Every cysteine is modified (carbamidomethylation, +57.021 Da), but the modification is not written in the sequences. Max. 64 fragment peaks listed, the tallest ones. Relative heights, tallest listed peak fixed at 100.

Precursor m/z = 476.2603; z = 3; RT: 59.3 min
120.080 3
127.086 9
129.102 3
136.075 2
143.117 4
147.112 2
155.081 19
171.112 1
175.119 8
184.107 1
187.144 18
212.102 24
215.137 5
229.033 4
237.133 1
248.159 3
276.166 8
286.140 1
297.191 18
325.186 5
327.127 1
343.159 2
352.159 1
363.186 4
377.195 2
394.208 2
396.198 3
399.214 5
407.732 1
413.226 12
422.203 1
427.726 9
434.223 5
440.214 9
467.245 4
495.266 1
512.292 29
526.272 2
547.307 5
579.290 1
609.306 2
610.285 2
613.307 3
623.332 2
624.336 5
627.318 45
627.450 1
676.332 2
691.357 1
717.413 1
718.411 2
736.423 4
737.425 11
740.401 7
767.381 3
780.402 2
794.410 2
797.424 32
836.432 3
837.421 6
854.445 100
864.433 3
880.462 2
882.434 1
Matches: {"AFHGISPGLLASEK": "high, 90%"}
Modified residues: none
Molecular formula: C65H103N17O19
Calculated monoisotopic mass: 1425.7616 Da
Precursor mass error: -1.8 ppm
Bonds covered: 8 of 13
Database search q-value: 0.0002
Organism: Homo sapiens
Residues the ladder does not order: A1-I5, S12-E13
Interpreted peaks:
547.307 y5
434.223 y4
363.186 y3
767.381 b8
120.080 imm F
129.102 y1-H2O
613.307 b6
147.112 y1
526.272 b5
880.462 b9
717.413 y7
407.732 y8^2+

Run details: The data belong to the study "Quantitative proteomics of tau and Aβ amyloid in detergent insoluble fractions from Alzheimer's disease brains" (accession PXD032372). Species of origin: Homo sapiens. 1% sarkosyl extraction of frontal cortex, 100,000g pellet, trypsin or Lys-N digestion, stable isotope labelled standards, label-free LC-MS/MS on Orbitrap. The sample: material: frontal cortex; clinical group: Alzheimer's disease. The digest was prepared with trypsin. Recorded with HCD fragmentation (instrument: Orbitrap Eclipse).